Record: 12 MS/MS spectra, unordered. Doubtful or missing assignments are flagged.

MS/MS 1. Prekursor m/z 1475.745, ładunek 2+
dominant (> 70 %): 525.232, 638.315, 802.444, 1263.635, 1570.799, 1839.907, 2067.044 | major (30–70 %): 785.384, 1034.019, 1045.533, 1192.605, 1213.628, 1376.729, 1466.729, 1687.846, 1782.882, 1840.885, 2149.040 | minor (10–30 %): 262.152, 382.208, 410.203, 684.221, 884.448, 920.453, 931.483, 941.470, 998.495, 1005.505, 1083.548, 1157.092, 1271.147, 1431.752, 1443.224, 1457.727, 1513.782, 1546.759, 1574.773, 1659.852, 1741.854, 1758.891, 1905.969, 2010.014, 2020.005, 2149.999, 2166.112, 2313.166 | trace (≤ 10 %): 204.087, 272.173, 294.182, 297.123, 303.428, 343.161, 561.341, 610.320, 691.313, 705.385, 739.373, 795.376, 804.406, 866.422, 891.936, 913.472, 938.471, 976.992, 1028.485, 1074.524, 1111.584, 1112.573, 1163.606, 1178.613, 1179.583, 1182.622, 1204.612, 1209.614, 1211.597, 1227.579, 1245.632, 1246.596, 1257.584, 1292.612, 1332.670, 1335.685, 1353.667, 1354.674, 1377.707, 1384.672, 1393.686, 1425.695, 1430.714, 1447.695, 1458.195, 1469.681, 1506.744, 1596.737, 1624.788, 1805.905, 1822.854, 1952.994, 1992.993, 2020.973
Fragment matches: y2 at 262.152; y5 at 561.341; y7 at 705.385; y8 at 802.444; y9 at 931.483; y10 at 1045.533; y11 at 1192.605; y12 at 1263.635; y13 at 1376.729; y14 at 1513.782; y15 at 1570.799; y17 at 1782.882; y17^2+ at 891.936; y18 at 1839.907; y18^2+ at 920.453; y19 at 1952.994; y19^2+ at 976.992; y20 at 2010.014; y20^2+ at 1005.505; y21 at 2067.044; y21^2+ at 1034.019; y22 at 2166.112; y22^2+ at 1083.548; y23 at 2313.166; y23^2+ at 1157.092; y24^2+ at 1213.628; y25^2+ at 1271.147; b4 at 297.123; b5 at 410.203; b6 at 525.232; b7 at 638.315; b8 at 785.384; b9 at 884.448; b10 at 941.470; b11 at 998.495; b12 at 1111.584; b17 at 1574.773; b18 at 1687.846; b19 at 1758.891; b20 at 1905.969; b21 at 2020.005; b22 at 2149.040; y9-H2O at 913.472; y10-NH3 at 1028.485; y12-H2O at 1245.632; y12-NH3 at 1246.596; y18-NH3 at 1822.854; y20-NH3 at 1992.993; y24-H2O^2+ at 1204.612; a5 at 382.208; a7 at 610.320; a18 at 1659.852; parent-H2O^2+ at 1466.729; int GGID at 343.161
Likeliest peptide: (-18.01)-EAGGIDLFVGGIGPDGHIAFNEPGSSLVSR
Est. probability: 0.70

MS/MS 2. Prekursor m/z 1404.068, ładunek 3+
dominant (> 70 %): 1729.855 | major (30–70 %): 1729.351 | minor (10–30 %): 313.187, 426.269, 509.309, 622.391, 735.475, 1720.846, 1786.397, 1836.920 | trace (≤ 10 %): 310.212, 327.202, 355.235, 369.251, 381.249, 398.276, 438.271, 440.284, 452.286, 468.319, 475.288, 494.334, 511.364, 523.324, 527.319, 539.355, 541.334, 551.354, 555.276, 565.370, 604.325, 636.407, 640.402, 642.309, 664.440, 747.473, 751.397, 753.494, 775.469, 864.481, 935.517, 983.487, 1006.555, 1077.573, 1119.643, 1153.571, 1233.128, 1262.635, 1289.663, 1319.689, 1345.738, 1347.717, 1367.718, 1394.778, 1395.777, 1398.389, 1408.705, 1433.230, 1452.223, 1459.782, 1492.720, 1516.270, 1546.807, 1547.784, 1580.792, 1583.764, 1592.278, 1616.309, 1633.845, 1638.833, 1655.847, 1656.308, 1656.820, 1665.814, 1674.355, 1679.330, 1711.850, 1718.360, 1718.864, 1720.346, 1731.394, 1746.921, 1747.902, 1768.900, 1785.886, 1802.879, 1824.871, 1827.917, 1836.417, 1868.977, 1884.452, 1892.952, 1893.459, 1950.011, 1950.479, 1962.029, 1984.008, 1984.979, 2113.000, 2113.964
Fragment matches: y4 at 475.288; y5 at 604.325; y6 at 751.397; y7 at 864.481; y8 at 935.517; y9 at 1006.555; y10 at 1119.643; y12 at 1345.738; y13 at 1459.782; y14 at 1546.807; y15 at 1633.845; y16 at 1746.921; y18 at 1962.029; y25^2+ at 1408.705; y26^2+ at 1452.223; y27^2+ at 1516.270; y28^2+ at 1580.792; y29^2+ at 1616.309; y31^2+ at 1729.351; y32^2+ at 1785.886; y33^2+ at 1836.417; y34^2+ at 1892.952; y36^2+ at 1984.979; b4 at 313.187; b5 at 426.269; b6 at 539.355; b7 at 640.402; b8 at 753.494; b14 at 1394.778; b27^2+ at 1433.230; y31-H2O^2+ at 1720.346; y31-NH3^2+ at 1720.846; y33-NH3^2+ at 1827.917; y34-NH3^2+ at 1884.452; b7-H2O at 622.391; b8-H2O at 735.475; a5 at 398.276; a6 at 511.364; parent-NH3^3+ at 1398.389; int VAAL at 355.235; int AALL at 369.251; int PEAEK at 555.276; int PEAEKS at 642.309; b14 isotope at 1395.777; y31^2+ isotope at 1729.855; y32^2+ isotope at 1786.397; y33^2+ isotope at 1836.920; y34^2+ isotope at 1893.459
Likeliest peptide: AVAALLTIPEAEKSPLMSEFQSQISSNPELAAIFESIQK, carrying a sodium ion in place of a proton (+21.982 Da) at an undetermined site
Est. probability: 0.90
From protein: Cullin-associated NEDD8-dissociated protein 1 (CAND1, Q86VP6)

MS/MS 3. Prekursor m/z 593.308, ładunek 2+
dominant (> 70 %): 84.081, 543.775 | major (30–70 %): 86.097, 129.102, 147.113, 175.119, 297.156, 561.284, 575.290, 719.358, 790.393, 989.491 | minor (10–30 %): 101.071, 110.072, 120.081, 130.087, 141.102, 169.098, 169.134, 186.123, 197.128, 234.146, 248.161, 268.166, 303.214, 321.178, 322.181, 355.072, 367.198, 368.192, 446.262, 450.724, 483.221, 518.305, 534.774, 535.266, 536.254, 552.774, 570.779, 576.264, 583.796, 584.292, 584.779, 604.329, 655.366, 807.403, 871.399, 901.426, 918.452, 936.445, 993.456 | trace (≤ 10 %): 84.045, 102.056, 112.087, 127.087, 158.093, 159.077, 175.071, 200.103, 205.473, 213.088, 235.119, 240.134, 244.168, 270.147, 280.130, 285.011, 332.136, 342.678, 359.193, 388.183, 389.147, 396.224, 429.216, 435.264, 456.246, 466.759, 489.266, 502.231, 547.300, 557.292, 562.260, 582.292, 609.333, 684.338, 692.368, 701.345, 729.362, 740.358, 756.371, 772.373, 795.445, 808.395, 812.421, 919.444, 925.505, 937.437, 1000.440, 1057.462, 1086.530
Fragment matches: y1 at 147.113; y2 at 248.161; y4 at 446.262; y6 at 604.329; y7 at 719.358; y8 at 790.393; y9 at 918.452; y10 at 989.491; y11^2+ at 543.775; b2 at 197.128; b3 at 268.166; b4 at 396.224; b6 at 582.292; b8 at 740.358; y1-H2O at 129.102; y1-NH3 at 130.087; y7-H2O at 701.345; y9-NH3 at 901.426; y9-H2O^2+ at 450.724; y11-H2O^2+ at 534.774; y11-NH3^2+ at 535.266; a2 at 169.134; int PAQ at 297.156; int PAQA at 368.192; int PAQAN(+0.98) at 483.221; immonium Q-NH3 at 84.045; immonium K-NH3 at 84.081; immonium Q at 101.071
Likeliest peptide: VPAQAN(+0.98)GTPTTK
Est. probability: 0.99
Elemental formula: C50H84N14O19; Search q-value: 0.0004; From protein: Myb-binding protein 1A (MYBBP1A, Q9BQG0)

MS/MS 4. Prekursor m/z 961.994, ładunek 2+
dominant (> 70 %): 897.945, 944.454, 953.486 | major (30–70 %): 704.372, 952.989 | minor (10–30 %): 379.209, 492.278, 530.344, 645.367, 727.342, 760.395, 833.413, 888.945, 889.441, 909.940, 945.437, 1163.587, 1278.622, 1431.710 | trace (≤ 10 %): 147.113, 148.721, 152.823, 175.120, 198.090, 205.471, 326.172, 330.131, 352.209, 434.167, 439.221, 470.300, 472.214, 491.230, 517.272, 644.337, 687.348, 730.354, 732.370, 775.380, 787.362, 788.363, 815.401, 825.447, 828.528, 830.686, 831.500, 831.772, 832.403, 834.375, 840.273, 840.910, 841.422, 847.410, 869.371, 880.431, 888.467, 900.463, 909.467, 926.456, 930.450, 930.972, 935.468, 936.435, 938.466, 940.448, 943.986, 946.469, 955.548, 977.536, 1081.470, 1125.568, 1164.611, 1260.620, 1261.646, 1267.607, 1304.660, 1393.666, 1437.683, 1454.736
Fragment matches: y1 at 147.113; y4 at 530.344; y5 at 645.367; y6 at 760.395; y8 at 946.469; y13 at 1431.710; y16^2+ at 897.945; b4 at 492.278; b9 at 977.536; b11 at 1163.587; b12 at 1278.622; b13 at 1393.666; b14^2+ at 775.380; b16^2+ at 888.945; y15-H2O^2+ at 832.403; y16-NH3^2+ at 889.441; b12-H2O at 1260.620; b16-NH3^2+ at 880.431; parent-H2O^2+ at 952.989; parent-NH3^2+ at 953.486
Likeliest peptide: KILDSVGIEADDDRLNK + a sodium ion in place of a proton (+21.982 Da) (site open)
Est. probability: 0.90
From protein: Large ribosomal subunit protein P2 (RPLP2, P05387)

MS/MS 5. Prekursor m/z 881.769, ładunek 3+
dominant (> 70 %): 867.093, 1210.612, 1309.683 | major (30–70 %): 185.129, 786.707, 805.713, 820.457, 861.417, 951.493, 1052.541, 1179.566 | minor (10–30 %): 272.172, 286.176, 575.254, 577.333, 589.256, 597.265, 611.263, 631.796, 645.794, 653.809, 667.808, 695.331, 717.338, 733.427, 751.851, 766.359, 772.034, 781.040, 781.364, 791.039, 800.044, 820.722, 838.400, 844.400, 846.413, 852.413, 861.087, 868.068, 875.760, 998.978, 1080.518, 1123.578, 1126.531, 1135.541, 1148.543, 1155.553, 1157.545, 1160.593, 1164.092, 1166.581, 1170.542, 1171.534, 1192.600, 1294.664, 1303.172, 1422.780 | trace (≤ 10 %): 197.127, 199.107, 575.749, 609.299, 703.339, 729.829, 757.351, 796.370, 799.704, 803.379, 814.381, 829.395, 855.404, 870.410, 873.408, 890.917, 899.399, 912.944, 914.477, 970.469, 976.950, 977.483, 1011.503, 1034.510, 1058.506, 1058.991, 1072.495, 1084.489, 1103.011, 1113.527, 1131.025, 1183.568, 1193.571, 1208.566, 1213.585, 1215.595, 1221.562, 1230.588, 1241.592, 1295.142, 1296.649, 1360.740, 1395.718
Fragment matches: y5 at 577.333; y7 at 733.427; y8 at 820.457; y9 at 951.493; y10 at 1052.541; y11 at 1123.578; y12 at 1210.612; y13 at 1309.683; y14 at 1422.780; y18^2+ at 970.469; y19^2+ at 998.978; y20^2+ at 1080.518; y21^2+ at 1131.025; y22^2+ at 1179.566; y22^3+ at 786.707; b2 at 185.129; b3 at 286.176; b10 at 1084.489; b11^2+ at 611.263; b12^2+ at 667.808; b13^2+ at 717.338; b15^2+ at 796.370; y10-H2O at 1034.510; y12-H2O at 1192.600; y12-NH3 at 1193.571; y22-H2O^2+ at 1170.542; y23-NH3^2+ at 1221.562; b14-H2O^2+ at 751.851; b16-NH3^2+ at 838.400; b22-NH3^2+ at 1126.531; parent-H2O^3+ at 875.760; int TP at 199.107
Likeliest peptide: LATPTYGDLNHLVSATMSGVTTSLR and a potassium ion in place of a proton (+37.956 Da), position not fixed by the fragments
Est. probability: 0.90
From protein: Tubulin beta-3 chain (TUBB3, Q13509)

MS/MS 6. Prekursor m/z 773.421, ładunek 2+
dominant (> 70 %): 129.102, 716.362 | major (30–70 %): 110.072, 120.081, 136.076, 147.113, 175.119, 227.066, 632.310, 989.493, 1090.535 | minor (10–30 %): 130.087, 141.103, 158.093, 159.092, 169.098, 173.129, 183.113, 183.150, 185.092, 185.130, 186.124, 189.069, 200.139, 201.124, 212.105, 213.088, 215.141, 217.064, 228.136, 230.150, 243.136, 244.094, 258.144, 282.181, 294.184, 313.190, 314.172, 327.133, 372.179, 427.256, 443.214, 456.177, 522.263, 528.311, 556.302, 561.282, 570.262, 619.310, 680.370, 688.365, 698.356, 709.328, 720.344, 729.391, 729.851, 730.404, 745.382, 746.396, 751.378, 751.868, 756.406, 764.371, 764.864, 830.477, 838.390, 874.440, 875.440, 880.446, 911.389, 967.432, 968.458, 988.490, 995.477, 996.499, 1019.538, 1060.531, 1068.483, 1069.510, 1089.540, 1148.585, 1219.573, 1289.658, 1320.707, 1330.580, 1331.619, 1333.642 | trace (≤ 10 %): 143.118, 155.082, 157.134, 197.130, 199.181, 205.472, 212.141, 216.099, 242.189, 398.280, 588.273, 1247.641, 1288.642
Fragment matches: y1 at 147.113; y4 at 522.263; y5 at 619.310; y6 at 716.362; y10 at 1148.585; y11 at 1247.641; y12^2+ at 688.365; b3 at 398.280; b7 at 830.477; y1-H2O at 129.102; y1-NH3 at 130.087; y6-H2O at 698.356; b2-NH3 at 282.181; b4-NH3 at 528.311; a1 at 143.118; immonium F at 120.081; immonium Y at 136.076
Likeliest peptide: (+57.02)-LKVFDGIPPPYDK
Est. probability: 0.85
Elemental formula: C74H112N16O20; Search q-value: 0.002

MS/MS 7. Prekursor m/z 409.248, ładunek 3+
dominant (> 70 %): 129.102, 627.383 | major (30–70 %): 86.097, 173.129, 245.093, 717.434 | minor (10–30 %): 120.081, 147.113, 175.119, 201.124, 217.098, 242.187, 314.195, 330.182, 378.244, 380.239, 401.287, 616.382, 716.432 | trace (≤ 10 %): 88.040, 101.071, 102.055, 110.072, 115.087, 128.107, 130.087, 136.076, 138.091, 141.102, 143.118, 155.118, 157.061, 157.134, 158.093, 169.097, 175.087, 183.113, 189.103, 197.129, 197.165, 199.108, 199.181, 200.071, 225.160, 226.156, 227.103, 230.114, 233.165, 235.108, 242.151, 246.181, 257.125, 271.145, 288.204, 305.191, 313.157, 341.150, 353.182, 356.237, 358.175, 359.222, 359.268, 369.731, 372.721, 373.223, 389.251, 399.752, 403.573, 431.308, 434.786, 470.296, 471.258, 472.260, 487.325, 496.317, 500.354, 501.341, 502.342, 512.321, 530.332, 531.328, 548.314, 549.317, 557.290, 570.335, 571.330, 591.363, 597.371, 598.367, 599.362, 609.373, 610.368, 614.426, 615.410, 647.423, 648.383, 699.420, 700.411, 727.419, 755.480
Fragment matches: y1 at 175.119; y2 at 288.204; y3 at 401.287; y4 at 530.332; y5 at 627.383; y5^2+ at 314.195; y6 at 755.480; y6^2+ at 378.244; y7^2+ at 434.786; b2 at 245.093; b3 at 358.175; b4 at 471.258; b5 at 599.362; y1-NH3 at 158.093; y4-H2O at 512.321; y5-H2O at 609.373; y5-H2O^2+ at 305.191; y6-NH3^2+ at 369.731; a2 at 217.098; a3 at 330.182; parent-NH3^3+ at 403.573; int PE-CO at 199.108; int KP at 226.156; int PE at 227.103; int LK at 242.187; int FLLK at 502.342; immonium L/I at 86.097; immonium E at 102.055; immonium F at 120.081
Likeliest peptide: D(-18.01)FLLKPELLR
Est. probability: 0.90
Elemental formula: C59H96N14O14; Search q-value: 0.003

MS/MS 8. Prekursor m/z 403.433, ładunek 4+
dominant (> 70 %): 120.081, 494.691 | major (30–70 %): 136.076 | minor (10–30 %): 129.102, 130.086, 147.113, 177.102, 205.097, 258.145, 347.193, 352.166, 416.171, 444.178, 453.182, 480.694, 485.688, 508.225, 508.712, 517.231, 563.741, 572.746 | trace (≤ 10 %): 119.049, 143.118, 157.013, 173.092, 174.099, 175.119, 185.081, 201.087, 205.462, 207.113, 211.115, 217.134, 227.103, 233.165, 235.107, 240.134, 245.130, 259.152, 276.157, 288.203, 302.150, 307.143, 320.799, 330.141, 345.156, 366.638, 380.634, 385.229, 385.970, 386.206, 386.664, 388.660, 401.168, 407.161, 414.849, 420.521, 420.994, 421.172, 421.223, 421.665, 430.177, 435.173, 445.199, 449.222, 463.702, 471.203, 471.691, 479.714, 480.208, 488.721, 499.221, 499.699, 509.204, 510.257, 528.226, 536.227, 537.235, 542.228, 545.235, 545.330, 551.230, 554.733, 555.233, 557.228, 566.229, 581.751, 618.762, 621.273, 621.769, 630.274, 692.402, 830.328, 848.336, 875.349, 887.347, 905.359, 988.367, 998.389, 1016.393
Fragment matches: y1 at 147.113; y2 at 276.157; y3 at 347.193; y3^2+ at 174.099; y4 at 510.257; y7^2+ at 445.199; y8^2+ at 488.721; y9^2+ at 517.231; y10^2+ at 581.751; y11^2+ at 630.274; b2 at 205.097; b3 at 352.166; b4 at 449.222; b9 at 988.367; y1-H2O at 129.102; y1-NH3 at 130.086; y2-H2O at 258.145; y6-H2O^2+ at 386.664; y8-H2O^2+ at 479.714; y8-NH3^2+ at 480.208; y9-H2O^2+ at 508.225; y9-NH3^2+ at 508.712; y10-H2O^2+ at 572.746; y11-H2O^2+ at 621.273; y11-NH3^2+ at 621.769; a2 at 177.102; a4 at 421.223; int AE-CO at 173.092; int AE at 201.087; int YA-CO at 207.113; int FP-CO at 217.134; int PE at 227.103; int YA at 235.107; int FP at 245.130; int GFP at 302.150; immonium F at 120.081; immonium Y at 136.076
Likeliest peptide: FGFPEGSVELYAEK and a calcium ion in place of two protons (+37.947 Da), position not fixed by the fragments
Est. probability: 0.90
From protein: Small ribosomal subunit protein uS3 (RPS3, P23396)

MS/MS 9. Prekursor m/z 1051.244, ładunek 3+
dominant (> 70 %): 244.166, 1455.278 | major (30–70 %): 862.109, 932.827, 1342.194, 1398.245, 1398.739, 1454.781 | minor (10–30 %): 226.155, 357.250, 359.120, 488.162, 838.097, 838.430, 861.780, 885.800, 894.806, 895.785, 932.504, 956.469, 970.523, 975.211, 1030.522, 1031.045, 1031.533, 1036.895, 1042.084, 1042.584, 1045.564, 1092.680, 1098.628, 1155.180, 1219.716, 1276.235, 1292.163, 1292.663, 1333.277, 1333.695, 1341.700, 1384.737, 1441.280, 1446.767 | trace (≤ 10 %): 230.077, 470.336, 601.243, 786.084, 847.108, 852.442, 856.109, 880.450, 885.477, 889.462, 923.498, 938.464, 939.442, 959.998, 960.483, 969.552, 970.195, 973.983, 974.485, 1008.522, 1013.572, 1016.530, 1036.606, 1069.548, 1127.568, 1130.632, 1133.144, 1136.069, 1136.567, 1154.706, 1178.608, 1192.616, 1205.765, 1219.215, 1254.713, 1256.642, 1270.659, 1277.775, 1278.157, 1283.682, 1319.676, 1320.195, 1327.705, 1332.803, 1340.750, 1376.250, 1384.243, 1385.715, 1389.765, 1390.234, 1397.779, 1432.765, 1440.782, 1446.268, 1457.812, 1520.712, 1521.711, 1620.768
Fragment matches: no ion series assigned
Likeliest peptide: no reliable match

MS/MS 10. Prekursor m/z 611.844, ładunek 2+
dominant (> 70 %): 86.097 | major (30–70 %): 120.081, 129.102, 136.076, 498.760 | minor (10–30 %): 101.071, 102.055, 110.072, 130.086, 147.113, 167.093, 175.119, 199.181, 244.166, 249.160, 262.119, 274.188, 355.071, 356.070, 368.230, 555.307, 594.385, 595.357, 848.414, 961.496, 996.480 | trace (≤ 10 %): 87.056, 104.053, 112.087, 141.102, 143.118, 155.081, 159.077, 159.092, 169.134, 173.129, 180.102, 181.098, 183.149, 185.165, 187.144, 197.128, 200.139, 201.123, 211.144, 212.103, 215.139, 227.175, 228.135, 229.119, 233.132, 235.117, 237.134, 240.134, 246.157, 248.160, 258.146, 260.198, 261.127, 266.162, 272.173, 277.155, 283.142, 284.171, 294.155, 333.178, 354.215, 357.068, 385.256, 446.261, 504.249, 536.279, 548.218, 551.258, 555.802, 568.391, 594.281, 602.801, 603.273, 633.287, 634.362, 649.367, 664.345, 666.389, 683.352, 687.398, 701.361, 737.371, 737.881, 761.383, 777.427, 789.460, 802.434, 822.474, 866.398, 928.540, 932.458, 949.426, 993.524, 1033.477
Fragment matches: no ion series assigned
Likeliest peptide: unassigned

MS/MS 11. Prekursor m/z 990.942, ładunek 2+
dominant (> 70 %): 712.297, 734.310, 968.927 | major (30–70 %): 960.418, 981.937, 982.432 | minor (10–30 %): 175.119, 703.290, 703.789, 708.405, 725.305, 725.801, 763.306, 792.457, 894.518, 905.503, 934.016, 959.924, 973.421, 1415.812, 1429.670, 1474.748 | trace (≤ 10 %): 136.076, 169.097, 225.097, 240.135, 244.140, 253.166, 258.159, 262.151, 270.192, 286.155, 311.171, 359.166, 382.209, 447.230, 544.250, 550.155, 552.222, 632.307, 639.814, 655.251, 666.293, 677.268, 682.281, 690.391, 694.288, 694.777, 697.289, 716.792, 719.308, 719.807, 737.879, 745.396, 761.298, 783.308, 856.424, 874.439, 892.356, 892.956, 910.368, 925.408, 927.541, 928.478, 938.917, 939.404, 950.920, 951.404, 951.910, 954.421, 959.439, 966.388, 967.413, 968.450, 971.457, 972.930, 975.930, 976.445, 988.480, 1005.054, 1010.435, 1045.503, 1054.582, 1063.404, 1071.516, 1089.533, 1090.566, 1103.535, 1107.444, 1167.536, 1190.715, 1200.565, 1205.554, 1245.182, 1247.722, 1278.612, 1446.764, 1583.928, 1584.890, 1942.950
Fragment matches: y1 at 175.119; y2 at 262.151; y4 at 447.230; y6 at 632.307; y7 at 745.396; y8 at 874.439; y9 at 988.480; y10 at 1089.533; y13 at 1429.670; b2 at 286.155; b4 at 552.222; b6 at 763.306; b7 at 892.356; b9 at 1107.444; y2-H2O at 244.140; y3-NH3 at 359.166; y5-NH3 at 544.250; y8-H2O at 856.424; y9-NH3 at 971.457; y10-H2O at 1071.516; y11-H2O at 1200.565; y14-NH3^2+ at 783.308; a2 at 258.159; parent-H2O^2+ at 981.937; parent-NH3^2+ at 982.432
Likeliest peptide: VWLDPNETNEIANANSR with a calcium ion in place of two protons (+37.947 Da); the site is not settled
Est. probability: 0.90
From protein: Large ribosomal subunit protein eL19 (RPL19, P84098)

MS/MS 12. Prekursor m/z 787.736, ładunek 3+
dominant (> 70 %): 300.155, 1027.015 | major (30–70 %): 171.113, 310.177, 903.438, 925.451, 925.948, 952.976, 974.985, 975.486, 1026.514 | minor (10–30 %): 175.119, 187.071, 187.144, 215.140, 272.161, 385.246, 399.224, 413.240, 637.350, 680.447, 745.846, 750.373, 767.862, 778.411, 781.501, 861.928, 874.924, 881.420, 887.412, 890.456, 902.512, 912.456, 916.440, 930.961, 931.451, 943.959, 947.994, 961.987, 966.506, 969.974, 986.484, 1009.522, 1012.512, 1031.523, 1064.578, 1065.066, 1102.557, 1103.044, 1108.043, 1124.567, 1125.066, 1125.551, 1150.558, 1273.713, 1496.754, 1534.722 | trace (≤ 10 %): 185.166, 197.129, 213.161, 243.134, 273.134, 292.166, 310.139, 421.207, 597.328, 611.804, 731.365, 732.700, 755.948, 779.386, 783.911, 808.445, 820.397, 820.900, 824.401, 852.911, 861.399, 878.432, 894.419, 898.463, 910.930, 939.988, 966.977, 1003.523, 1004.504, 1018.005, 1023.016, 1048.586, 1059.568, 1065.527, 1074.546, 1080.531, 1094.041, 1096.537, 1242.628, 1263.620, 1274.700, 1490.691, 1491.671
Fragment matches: y2 at 310.177; y13 at 1534.722; y13^2+ at 767.862; y14^2+ at 824.401; y15^2+ at 874.924; y16^2+ at 925.451; y17^2+ at 974.985; y18^2+ at 1031.523; y20^2+ at 1124.567; b2 at 171.113; b3 at 300.155; b4 at 413.240; y2-H2O at 292.166; y3-H2O at 421.207; y16-H2O^2+ at 916.440; y18-NH3^2+ at 1023.016; a3 at 272.161; a4 at 385.246; int GEIV at 399.224; y16^2+ isotope at 925.948; y17^2+ isotope at 975.486; y20^2+ isotope at 1125.066
Likeliest peptide: LGEIVTTIPTIGFNVETVEYK + a calcium ion in place of two protons (+37.947 Da) (site open)
Est. probability: 0.40

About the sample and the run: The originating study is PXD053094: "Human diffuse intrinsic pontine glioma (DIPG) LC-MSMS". The sample originates from Homo sapiens. Conditions of this sample: material: anti-Flag immunoprecipitate from whole-cell lysate; extract: Flag affinity pull-down, SDS-PAGE gel bands. Enzymatic digestion was performed using trypsin. Mass spectrometer: Q Exactive HF. Fragmentation method: HCD.